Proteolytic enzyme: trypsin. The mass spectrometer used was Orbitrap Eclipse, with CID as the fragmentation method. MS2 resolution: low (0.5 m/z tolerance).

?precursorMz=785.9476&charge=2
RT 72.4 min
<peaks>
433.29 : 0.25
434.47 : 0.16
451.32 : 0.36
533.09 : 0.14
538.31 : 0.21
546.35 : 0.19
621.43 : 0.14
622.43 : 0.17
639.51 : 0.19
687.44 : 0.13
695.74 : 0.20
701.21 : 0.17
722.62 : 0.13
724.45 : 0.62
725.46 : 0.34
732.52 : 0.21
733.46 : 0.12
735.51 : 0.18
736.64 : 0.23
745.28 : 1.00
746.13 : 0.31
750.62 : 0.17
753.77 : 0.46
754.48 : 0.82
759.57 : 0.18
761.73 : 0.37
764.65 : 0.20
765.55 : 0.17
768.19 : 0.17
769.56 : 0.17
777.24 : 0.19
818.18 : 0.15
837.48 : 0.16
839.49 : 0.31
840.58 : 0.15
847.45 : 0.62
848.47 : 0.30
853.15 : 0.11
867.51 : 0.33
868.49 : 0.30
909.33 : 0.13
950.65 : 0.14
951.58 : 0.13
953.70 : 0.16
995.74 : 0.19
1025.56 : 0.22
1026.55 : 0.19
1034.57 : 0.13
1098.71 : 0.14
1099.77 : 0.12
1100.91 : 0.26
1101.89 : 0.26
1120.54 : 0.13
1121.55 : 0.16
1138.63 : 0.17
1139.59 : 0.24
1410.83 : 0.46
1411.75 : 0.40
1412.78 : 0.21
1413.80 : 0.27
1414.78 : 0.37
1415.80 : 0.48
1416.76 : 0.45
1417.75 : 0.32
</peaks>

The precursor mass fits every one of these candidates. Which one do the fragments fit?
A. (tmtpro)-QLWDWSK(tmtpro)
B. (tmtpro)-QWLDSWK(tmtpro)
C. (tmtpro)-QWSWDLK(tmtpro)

Choice A, (tmtpro)-QLWDWSK(tmtpro). In terms of matched b and y ions, the counts are 11 for A, 8 for B and 4 for C.

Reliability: 99%
What each peak is: b1 433.29, y1 451.32, y2 538.31, b2 546.35, y3 724.45, y3 iso1 725.46, b3 732.52, b3 iso1 733.46, prec-H2O^2 777.24, y4 839.49, y4 iso1 840.58, b4 847.45, b4 iso1 848.47, y5 1025.56, b6 1120.54, y6 1138.63